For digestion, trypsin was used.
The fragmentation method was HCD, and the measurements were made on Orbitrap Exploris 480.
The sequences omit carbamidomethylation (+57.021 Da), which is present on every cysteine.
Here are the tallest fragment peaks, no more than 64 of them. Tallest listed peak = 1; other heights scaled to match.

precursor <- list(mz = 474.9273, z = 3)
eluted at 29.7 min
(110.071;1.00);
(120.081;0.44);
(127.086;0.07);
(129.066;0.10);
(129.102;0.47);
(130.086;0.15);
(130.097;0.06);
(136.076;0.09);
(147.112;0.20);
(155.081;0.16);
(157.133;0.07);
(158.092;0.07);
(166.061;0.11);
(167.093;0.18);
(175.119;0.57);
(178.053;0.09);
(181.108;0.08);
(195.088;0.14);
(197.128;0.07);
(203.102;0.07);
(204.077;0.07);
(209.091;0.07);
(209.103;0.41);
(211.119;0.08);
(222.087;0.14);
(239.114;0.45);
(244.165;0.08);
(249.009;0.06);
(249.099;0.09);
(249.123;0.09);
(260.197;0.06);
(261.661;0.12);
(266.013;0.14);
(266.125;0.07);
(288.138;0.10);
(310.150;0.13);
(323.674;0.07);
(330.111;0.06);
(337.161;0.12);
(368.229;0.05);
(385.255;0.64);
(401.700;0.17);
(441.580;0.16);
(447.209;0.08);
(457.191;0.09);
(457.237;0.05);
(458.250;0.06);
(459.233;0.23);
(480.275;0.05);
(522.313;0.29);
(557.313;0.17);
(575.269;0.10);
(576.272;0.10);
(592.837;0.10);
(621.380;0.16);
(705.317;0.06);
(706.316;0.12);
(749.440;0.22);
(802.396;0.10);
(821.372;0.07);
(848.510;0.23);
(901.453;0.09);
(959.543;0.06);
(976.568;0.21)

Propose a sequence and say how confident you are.
THAHQVQVHPLR (prob. 99%)

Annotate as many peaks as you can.
- immonium H, 110.071
- y1-17, 158.092
- y1, 175.119
- int(HA-28), 181.108
- int(HA), 209.103
- a2, 211.119
- b2, 239.114
- y4^2+, 261.661
- int(HQ), 266.125
- b5^2+, 288.138
- b3, 310.150
- int(AHQ), 337.161
- y3-17, 368.229
- y3, 385.255
- b7^2+, 401.700
- b4, 447.209
- y8-17^2+, 480.275
- y4, 522.313
- y9^2+, 557.313
- b5, 575.269
- y10^2+, 592.837
- y5, 621.380
- y6, 749.440
- b7, 802.396
- y7, 848.510
- b8, 901.453
- y8-17, 959.543
- y8, 976.568

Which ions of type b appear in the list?
b2, b3, b4, b5, b7 and b8.

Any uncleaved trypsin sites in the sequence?
There are none.

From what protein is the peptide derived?
Oleosin S1-2 (S1, C3S7F0, Brassica napus), residues 6 to 17 (other genes whose proteins hold it: 3).

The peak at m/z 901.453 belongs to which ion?
Identity of m/z 901.453: b8 - the first 8 residues (THAHQVQV), charge 1+.